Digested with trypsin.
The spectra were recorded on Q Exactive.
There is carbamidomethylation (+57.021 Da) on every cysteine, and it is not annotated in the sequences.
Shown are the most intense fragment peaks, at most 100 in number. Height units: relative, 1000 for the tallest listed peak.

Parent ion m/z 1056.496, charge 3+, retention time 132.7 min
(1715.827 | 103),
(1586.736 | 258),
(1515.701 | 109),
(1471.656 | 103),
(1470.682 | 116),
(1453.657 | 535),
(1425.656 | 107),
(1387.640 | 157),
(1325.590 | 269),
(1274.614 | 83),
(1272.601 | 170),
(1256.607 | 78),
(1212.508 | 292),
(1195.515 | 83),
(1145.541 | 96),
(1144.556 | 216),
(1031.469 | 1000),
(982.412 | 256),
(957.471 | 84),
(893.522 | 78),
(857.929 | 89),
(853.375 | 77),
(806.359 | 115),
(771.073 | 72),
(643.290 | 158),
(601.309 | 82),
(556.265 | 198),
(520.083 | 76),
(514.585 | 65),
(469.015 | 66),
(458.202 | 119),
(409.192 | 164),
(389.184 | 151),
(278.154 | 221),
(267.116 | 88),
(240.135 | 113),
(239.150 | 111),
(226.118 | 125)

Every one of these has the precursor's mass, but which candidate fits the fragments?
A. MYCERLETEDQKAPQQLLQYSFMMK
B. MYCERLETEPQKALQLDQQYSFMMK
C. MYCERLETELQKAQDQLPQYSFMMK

Pick C, MYCERLETELQKAQDQLPQYSFMMK.

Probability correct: 0.99
Matched peaks: internal PQ = 226.12; a2+ = 267.12; y2+ = 278.15; internal PQY = 389.18; y3+ = 409.19; y4+ = 556.27; y5+ = 643.29; y6+ = 806.36; b6+ = 853.38; y14++ = 857.93; b7+ = 982.41; y8+ = 1031.47; y9+ = 1144.56; b9+ = 1212.51; y10+ = 1272.60; b10+ = 1325.59; y11+ = 1387.64; a11+ = 1425.66; b11+ = 1453.66; y12+ = 1515.70; y13+ = 1586.74